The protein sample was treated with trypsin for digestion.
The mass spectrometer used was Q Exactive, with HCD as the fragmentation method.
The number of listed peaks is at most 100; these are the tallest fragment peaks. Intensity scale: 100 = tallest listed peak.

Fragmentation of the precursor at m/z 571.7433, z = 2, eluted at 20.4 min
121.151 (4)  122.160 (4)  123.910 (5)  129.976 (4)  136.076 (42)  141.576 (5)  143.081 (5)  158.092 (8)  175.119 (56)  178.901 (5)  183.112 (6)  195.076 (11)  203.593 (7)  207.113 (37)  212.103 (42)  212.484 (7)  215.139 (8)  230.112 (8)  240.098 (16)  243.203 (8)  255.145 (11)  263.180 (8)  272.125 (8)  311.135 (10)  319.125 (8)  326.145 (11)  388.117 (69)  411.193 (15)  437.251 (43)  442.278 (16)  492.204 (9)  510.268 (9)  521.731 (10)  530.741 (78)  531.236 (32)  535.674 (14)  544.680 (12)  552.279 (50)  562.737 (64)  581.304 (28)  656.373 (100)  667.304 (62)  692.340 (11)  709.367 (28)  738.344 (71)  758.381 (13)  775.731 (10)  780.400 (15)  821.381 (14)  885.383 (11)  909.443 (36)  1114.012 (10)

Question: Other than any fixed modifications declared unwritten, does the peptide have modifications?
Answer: Yes, the peptide carries oxidation on M3.

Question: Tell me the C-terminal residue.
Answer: Arginine, written R.

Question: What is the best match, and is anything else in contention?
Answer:
1. QEM[Oxidation]ADDYVR | almost certain

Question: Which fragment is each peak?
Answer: immonium Y = 136.076, y1-NH3 = 158.092, y1 = 175.119, a2 = 230.112, b2-H2O = 240.098, b3-NH3 = 388.117, y3 = 437.251, y4 = 552.279, parent-H2O++ = 562.737, y5 = 667.304, y6 = 738.344, y7-CH4SO = 821.381, y7 = 885.383
Further peaks fit a co-eluting peptide: YAEAQAAYTR (2+, m/z 572.27): y4 = 510.268, y5 = 581.304, y6 = 709.367, y7 = 780.400, y8 = 909.443